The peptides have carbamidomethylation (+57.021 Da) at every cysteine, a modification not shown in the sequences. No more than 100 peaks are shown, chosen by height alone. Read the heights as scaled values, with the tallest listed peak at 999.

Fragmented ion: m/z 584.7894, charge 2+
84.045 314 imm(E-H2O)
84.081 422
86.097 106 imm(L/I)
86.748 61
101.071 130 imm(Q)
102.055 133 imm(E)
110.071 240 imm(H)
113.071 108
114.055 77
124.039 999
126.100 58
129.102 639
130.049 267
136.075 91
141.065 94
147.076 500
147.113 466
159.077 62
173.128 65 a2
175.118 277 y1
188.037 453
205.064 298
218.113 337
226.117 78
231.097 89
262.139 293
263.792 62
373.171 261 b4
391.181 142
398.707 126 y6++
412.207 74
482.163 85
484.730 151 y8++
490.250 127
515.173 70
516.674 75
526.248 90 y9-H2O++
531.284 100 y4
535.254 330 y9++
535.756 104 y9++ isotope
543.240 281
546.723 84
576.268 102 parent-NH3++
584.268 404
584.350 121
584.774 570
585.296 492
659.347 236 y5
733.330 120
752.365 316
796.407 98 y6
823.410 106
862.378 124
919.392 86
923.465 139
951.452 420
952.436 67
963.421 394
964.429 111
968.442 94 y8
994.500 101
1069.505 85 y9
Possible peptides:
- VTGDHQENLR (99%)
Mods: none | Chemical formula: C47H77N17O18 | Precursor mass error: +0.9 ppm | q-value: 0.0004 | From protein: Sentrin-specific protease 5 (Senp5, Q6NXL6) | Location: 267-276 | Residues whose order the peaks leave open: G3-D4, E7-L9
Likely also present: GM(ox)TENEVEDK [z=2] - y1 (147.11), b2 (205.06), y2 (262.14), y3 (391.18), y4 (490.25), y7 (862.38), y8 (963.42)

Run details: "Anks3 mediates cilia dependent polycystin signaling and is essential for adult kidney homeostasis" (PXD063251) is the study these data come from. Sample source (organism): Mus musculus. Recorded for this sample: strain: Pkd1 flox/flox; Pax8rtTA; TetOCre; material: primary kidney cell culture; extract: anti-Anks3 immunoprecipitate, 75 kDa gel band. Protease for the digest: trypsin. Note that the instrument was Q Exactive Plus.